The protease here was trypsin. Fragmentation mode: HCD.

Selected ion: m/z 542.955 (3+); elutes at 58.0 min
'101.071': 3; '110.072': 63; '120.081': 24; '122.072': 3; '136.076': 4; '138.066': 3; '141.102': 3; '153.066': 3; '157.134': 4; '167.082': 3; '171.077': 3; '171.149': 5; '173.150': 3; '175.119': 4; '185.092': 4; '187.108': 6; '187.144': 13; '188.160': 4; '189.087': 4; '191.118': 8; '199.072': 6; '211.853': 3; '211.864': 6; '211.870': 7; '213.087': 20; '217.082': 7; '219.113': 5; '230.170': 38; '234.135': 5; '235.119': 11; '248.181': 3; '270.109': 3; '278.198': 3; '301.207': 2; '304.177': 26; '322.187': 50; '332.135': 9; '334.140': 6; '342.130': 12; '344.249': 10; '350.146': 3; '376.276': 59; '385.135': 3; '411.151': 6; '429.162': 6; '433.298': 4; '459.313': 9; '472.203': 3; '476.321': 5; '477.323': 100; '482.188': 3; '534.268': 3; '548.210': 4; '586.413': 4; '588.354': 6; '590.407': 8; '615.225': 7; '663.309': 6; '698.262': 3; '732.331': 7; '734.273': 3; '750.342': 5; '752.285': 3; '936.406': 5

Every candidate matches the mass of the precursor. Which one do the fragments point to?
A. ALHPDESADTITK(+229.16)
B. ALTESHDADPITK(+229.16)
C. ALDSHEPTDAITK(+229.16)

The peptide is ALHPDESADTITK(+229.16) (A). How many b and y ions match? 8 for A, 3 for B and 4 for C.

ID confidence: 0.99
Identified fragments:
- 477.32: y2
- 110.07: Imm-H
- 376.28: y1
- 322.19: b3
- 230.17: whole tag
- 304.18: b3-H2O
- 213.09: int. PD
- 342.13: int. PDE
- 235.12: int. HP
- 459.31: y2-H2O
- 590.41: y3
- 615.23: int. PDESAD
- 217.08: int. ES
- 732.33: b7-H2O
- 429.16: int. PDES
- 663.31: b6
- 199.07: int. ES-H2O
- 936.41: b9
- 750.34: b7
- 189.09: int. ES-CO
- 185.09: int. PD-CO
- 157.13: a2
- 534.27: b5
- 350.15: int. HPD